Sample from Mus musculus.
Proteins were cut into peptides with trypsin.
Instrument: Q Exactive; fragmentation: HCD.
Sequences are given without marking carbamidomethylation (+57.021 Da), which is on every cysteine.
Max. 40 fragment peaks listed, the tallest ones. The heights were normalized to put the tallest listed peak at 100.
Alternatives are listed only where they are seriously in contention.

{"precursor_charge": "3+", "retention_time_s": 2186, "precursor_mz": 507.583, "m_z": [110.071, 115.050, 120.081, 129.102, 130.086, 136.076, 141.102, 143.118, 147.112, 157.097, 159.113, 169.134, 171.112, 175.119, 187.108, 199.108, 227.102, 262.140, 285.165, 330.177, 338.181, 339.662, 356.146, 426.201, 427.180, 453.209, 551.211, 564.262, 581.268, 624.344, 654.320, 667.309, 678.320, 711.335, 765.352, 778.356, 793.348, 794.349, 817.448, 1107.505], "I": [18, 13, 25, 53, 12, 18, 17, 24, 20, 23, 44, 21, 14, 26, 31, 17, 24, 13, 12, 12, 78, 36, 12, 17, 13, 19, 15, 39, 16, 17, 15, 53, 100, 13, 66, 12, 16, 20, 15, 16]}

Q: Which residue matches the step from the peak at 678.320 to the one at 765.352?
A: Difference 87.032, in line with serine (S) (residue mass 87.032).

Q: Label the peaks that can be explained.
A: a2 129.102 | imm. Y 136.076 | GL-28 internal 143.118 | b2 157.097 | GL internal 171.112 | y1 175.119 | K(gg)S internal 330.177 | y2 338.181 | y5^2+ 339.662 | y3 453.209 | y4 581.268 | y5 678.320 | y11^2+ 711.335 | y6 765.352

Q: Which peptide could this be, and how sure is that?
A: VGLDEK(gg)SPQDYR (prob. 99%)

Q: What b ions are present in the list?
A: b2.